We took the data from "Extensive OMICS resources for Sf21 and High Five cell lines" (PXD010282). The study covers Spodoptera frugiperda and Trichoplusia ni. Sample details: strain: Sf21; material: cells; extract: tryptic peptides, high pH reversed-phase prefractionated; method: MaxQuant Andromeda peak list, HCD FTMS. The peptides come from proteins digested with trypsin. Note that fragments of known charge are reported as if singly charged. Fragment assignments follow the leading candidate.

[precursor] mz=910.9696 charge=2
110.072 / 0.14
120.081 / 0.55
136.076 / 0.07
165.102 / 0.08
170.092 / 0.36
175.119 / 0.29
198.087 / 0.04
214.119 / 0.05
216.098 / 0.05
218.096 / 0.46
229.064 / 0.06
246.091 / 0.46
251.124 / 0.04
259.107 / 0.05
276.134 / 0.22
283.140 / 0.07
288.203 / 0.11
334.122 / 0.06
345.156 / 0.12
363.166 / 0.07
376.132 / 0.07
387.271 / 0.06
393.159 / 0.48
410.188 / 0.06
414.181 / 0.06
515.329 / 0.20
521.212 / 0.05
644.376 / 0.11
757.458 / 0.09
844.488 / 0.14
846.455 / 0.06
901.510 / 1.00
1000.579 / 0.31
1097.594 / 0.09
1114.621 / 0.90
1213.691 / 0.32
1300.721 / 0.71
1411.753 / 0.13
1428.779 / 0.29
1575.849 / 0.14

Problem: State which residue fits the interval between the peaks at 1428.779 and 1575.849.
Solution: Between the peaks lies a gap of 147.070, matching phenylalanine (F), for which the residue mass is 147.068.

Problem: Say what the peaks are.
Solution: 175.119 -> y1, 288.203 -> y2, 387.271 -> y3, 515.329 -> y4, 644.376 -> y5, 757.458 -> y6, 844.488 -> y7, 901.510 -> y8, 1000.579 -> y9, 1114.621 -> y10, 1213.691 -> y11, 1300.721 -> y12, 1428.779 -> y13, 1575.849 -> y14, 246.091 -> b2, 393.159 -> b3, 521.212 -> b4, 1097.594 -> y10-NH3, 1411.753 -> y13-NH3, 229.064 -> b2-NH3, 376.132 -> b3-NH3, 218.096 -> a2, 198.087 -> QS-H2O internal, 214.119 -> VN internal, 216.098 -> QS internal, 276.134 -> FQ internal, 345.156 -> FQS-H2O internal, 363.166 -> FQS internal, 120.081 -> immonium F

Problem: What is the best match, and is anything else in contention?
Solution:
* NMFQSVNVGSLEQVIR	0.99

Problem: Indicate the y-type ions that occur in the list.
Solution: y1, y2, y3, y4, y5, y6, y7, y8, y9, y10, y11, y12, y13 and y14.

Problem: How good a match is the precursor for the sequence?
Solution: Calc. m/z 910.9698, error -0.2 ppm.

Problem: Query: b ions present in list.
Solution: b2, b3 and b4.